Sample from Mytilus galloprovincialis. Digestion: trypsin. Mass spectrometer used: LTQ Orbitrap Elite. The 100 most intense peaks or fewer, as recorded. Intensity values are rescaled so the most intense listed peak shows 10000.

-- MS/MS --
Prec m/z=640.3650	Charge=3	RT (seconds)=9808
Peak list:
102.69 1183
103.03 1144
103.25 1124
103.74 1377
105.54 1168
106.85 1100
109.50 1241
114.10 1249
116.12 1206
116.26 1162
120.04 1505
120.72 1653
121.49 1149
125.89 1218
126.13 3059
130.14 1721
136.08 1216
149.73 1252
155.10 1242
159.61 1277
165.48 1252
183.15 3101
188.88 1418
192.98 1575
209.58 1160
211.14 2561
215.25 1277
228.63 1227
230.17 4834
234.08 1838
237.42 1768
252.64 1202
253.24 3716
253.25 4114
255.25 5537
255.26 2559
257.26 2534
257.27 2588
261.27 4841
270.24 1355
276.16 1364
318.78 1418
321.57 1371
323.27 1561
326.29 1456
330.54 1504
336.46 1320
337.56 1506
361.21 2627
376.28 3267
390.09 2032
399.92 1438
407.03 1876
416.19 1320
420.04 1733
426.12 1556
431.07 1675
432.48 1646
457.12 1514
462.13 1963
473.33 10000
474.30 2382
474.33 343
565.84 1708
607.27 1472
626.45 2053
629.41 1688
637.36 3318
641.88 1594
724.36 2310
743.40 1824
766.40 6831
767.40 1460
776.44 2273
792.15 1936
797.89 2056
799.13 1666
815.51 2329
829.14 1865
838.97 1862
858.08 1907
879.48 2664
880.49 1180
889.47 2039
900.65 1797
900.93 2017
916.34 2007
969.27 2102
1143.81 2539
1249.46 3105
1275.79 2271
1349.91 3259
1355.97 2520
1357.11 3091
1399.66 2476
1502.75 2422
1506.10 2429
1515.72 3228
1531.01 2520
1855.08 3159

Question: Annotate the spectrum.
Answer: 376.28: y1, 473.33: y2, 361.21: b1, 474.30: b2, 637.36: b3, 766.40: b4, 879.48: b5, 136.08: imm(Y), 230.17: whole tag, 126.13: tag reporter, 130.14: tag reporter, 474.33: y2 13C, 767.40: b4 13C, 880.49: b5 13C

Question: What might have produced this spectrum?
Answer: (+229.16)-MIYELEPPIMPK(+229.16) (0.99)

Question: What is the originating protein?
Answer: Small ribosomal subunit protein uS5m (MGAL_10B046863, A0A8B6FHW0), residues 404 to 415.

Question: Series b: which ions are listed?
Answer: b1, b2, b3, b4 and b5.